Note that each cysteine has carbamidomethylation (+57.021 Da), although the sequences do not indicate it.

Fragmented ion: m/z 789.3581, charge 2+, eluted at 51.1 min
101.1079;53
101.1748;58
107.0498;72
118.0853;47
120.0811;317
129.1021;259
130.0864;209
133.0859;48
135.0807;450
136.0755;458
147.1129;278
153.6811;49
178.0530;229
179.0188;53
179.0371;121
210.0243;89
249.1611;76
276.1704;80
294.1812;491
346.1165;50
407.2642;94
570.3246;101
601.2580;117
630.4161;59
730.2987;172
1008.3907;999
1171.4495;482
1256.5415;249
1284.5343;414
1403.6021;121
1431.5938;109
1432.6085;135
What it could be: {"[+42.0106]-GTREDEYDYLFK": "firm"}
Mods: acetylation on the N-terminus
Molecular formula: C71H100N16O25
Calculated mass: 1576.7046 Da
Mass error: -1.8 ppm
Explained intensity: 79%
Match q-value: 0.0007
Neutral mass: 1576.702 Da
Order taken from the database: G1-D5, Y7-D8
Fragment assignments:
101.1079;53 "imm. K"
101.1748;58 "unknown"
107.0498;72 "unknown"
118.0853;47 "unknown"
120.0811;317 "imm. F"
129.1021;259 "y1-H2O"
130.0864;209 "y1-NH3"
133.0859;48 "unknown"
135.0807;450 "unknown"
136.0755;458 "imm. Y"
147.1129;278 "y1"
153.6811;49 "unknown"
178.0530;229 "unknown"
179.0188;53 "unknown"
179.0371;121 "unknown"
210.0243;89 "unknown"
249.1611;76 "unknown"
276.1704;80 "y2-H2O"
294.1812;491 "y2"
346.1165;50 "unknown"
407.2642;94 "y3"
570.3246;101 "y4"
601.2580;117 "b5"
630.4161;59 "unknown"
730.2987;172 "b6"
1008.3907;999 "b8"
1171.4495;482 "b9"
1256.5415;249 "a10"
1284.5343;414 "b10"
1403.6021;121 "a11"
1431.5938;109 "b11"
1432.6085;135 "b11 M+1"

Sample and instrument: Protein digestion was performed with trypsin. MS instrument: Q Exactive | fragmentation: HCD.